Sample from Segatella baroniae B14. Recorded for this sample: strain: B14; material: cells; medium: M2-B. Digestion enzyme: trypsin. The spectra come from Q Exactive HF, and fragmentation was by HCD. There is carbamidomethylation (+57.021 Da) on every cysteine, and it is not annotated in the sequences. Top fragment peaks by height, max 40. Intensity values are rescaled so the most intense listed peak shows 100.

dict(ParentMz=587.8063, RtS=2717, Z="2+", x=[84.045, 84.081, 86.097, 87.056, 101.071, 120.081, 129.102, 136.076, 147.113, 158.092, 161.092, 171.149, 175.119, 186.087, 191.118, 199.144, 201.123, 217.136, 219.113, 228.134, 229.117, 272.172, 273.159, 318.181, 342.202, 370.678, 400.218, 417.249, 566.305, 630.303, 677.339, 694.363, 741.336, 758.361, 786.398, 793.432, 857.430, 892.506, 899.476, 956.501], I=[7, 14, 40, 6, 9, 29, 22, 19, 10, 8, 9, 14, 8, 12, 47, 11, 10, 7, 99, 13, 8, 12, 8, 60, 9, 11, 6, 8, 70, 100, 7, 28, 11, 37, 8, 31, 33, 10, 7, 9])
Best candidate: AFVVQPNM[Oxidation]PR
P(correct): 0.99
Modifications: oxidation on M8
Elemental formula: C52H83N15O14S
Mass error: +1.3 ppm
Explained intensity: 76%
Bond coverage: 6 of 9
Precursor neutral mass: 1173.598 Da
Assignments: Q-NH3 immonium 84.045 | N immonium 87.056 | Q immonium 101.071 | F immonium 120.081 | y1-NH3 158.092 | int(VV-CO) 171.149 | y1 175.119 | a2 191.118 | int(VV) 199.144 | b2 219.113 | int(VQ) 228.134 | y2 272.172 | b3 318.181 | b4 417.249 | y5-CH4SO 566.305 | y5 630.303 | y6-CH4SO 694.363 | y6-NH3 741.336 | y6 758.361 | y7-CH4SO 793.432 | y7 857.430 | y8-CH4SO 892.506 | y8 956.501